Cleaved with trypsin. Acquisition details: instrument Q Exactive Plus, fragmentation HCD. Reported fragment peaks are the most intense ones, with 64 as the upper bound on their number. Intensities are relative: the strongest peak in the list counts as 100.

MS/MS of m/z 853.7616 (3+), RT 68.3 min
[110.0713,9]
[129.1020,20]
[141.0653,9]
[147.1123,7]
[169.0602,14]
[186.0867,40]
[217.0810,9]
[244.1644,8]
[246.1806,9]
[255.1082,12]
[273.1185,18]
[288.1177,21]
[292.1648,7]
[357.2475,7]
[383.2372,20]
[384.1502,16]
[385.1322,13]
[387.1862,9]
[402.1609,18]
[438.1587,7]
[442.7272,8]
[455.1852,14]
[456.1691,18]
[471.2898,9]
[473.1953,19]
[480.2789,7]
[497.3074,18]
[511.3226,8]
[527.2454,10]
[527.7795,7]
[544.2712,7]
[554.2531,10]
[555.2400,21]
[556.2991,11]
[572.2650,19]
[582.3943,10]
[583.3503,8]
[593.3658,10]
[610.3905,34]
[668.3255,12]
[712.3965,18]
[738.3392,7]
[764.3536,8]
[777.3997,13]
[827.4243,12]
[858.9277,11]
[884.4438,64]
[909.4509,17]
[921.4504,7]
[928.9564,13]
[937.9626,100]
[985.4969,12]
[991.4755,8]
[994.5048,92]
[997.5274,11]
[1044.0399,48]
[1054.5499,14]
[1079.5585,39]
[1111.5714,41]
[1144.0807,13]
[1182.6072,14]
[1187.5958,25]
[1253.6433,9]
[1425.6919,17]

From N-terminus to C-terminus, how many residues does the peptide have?
A total of 26 residues.

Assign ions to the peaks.
m/z 147.1123: y1
m/z 246.1806: y2
m/z 383.2372: y3
m/z 583.3503: y5
m/z 712.3965: y6
m/z 827.4243: y7
m/z 884.4438: y8
m/z 442.7272: y8^2
m/z 997.5274: y9
m/z 1054.5499: y10
m/z 527.7795: y10^2
m/z 1111.5714: y11
m/z 1182.6072: y12
m/z 1253.6433: y13
m/z 1425.6919: y15
m/z 777.3997: y16^2
m/z 858.9277: y17^2
m/z 909.4509: y18^2
m/z 937.9626: y19^2
m/z 994.5048: y20^2
m/z 1044.0399: y21^2
m/z 1079.5585: y22^2
m/z 1144.0807: y23^2
m/z 1187.5958: y24^2
m/z 186.0867: b2
m/z 273.1185: b3
m/z 402.1609: b4
m/z 473.1953: b5
m/z 572.2650: b6
m/z 129.1020: y1-H2O
m/z 928.9564: y19-H2O^2
m/z 985.4969: y20-H2O^2
m/z 169.0602: b2-NH3
m/z 255.1082: b3-H2O
m/z 384.1502: b4-H2O
m/z 385.1322: b4-NH3
m/z 455.1852: b5-H2O
m/z 456.1691: b5-NH3
m/z 554.2531: b6-H2O
m/z 555.2400: b6-NH3
m/z 668.3255: b7-NH3
m/z 544.2712: a6
m/z 217.0810: SE internal
m/z 288.1177: SEA internal
m/z 292.1648: YK internal
m/z 387.1862: SEAV internal
m/z 110.0713: imm(H)

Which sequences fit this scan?
ANSEAVLGTYKGDAAGGLGDESLHVK
Confidence in the match: 99%

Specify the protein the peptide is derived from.
Fructose-bisphosphate aldolase (MARPO_0031s0128, A0A2R6X7T8), residues 328 to 353.